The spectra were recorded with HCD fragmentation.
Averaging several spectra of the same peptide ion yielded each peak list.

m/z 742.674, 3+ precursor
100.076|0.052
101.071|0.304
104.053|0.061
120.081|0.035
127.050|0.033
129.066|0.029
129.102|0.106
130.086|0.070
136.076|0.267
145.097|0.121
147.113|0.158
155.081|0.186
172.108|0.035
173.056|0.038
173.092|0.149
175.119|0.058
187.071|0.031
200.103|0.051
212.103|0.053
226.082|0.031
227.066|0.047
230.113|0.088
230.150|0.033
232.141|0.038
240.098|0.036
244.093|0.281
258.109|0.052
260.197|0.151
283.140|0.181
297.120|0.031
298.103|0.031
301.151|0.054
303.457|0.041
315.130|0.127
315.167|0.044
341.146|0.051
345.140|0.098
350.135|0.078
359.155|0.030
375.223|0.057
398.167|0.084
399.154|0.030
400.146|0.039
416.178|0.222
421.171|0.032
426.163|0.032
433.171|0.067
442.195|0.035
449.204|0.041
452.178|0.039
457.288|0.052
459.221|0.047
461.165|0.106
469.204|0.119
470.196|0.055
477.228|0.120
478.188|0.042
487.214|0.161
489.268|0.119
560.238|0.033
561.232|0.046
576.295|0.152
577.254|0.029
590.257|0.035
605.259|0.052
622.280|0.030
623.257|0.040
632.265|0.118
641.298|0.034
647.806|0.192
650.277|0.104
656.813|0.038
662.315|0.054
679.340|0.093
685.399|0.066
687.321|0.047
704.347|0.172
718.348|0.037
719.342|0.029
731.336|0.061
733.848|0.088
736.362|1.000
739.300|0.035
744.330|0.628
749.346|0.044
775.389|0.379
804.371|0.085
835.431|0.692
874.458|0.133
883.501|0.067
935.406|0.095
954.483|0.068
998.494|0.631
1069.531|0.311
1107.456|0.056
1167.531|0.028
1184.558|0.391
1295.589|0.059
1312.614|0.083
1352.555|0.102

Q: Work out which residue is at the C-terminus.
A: Residue: arginine (R).

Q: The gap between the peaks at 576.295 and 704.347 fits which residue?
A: The spacing of 128.052 matches glutamine (Q), whose residue mass is 128.059.

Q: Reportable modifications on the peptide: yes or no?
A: Yes: deamidation on N8.

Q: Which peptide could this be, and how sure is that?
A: YRTYGYMN(deam)GSSAVAQVNMGR
Certainty: 99%

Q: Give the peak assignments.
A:
imm(Q): 101.07
imm(M): 104.05
imm(Y): 136.08
y1: 175.12
y2: 232.14
y4: 477.23
y5: 576.30
b11-H2O++: 632.27
b5: 641.30
y6-NH3: 687.32
y6: 704.35
y7: 775.39
b6: 804.37
y8: 874.46
b7: 935.41
b9: 1107.46
b12: 1352.56

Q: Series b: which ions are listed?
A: b5, b6, b7, b9 and b12.

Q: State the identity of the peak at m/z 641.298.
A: At m/z 641.298: b5, corresponding to the first 5 residues (YRTYG), charge 1+.